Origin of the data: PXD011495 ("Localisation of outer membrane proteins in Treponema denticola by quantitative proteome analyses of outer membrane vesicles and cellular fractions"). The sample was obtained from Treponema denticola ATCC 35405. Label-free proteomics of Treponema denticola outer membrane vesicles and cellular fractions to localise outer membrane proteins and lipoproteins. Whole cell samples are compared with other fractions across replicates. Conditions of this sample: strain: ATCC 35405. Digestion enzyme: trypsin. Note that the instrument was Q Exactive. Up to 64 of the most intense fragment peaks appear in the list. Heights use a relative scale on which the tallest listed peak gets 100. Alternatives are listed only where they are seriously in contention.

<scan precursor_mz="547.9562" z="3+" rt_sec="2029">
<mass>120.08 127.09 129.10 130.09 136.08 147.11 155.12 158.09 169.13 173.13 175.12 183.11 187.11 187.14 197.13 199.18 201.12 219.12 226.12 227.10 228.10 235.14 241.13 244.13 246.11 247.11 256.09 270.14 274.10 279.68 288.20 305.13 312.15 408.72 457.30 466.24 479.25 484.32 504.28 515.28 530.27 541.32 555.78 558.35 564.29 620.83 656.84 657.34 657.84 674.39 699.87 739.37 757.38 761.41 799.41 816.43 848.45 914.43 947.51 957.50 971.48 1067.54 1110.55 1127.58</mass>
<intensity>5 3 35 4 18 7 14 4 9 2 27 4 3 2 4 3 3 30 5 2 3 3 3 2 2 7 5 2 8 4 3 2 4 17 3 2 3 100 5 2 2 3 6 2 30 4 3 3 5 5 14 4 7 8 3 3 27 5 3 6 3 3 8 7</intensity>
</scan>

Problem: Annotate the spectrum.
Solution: 158.09 y1-NH3, 175.12 y1, 226.12 b2-H2O, 227.10 b2-NH3, 244.13 b2, 256.09 int(DGT-H2O), 274.10 int(DGT), 279.68 y4^2+, 288.20 y2, 312.15 int(PVD), 408.72 y6^2+, 466.24 y7^2+, 515.28 b5, 541.32 y4-NH3, 555.78 y9-NH3^2+, 558.35 y4, 564.29 y9^2+, 620.83 y10^2+, 699.87 y12^2+, 757.38 y13^2+, 799.41 y6-NH3, 816.43 y6, 914.43 y7-NH3, 1110.55 y9-NH3, 1127.58 y9

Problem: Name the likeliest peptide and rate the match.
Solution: KDGTIPVDEENRIR (firm, 99%)

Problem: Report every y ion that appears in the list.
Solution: y1, y2, y4, y6, y7, y9, y10, y12 and y13.